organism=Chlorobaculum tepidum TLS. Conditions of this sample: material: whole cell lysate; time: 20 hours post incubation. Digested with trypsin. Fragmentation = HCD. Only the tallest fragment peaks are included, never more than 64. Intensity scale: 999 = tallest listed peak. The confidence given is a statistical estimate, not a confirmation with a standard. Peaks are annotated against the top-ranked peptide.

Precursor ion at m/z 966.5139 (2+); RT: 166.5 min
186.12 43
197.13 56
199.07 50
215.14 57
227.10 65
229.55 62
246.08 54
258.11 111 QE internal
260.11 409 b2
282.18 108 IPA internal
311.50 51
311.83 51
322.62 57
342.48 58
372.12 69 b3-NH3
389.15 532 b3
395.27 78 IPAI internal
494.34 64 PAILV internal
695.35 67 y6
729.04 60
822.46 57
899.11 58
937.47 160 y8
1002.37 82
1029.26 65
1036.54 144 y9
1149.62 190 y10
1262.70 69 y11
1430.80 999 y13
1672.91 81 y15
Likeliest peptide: MQEIPAILVLENGSVYR (99%)
PTMs: none
Elemental formula: C86H142N22O26S
Calculated monoisotopic mass: 1931.0186 Da
Matched intensity: 77%
Bonds covered: 8 of 16
Protein match: Carbamoyl phosphate synthase small chain (carA, Q8KGA2)
Protein positions: 1-17
Observed mass: 1931.013 Da
Order not shown by the fragments: M1-Q2, P5-A6, L10-E11, N12-R17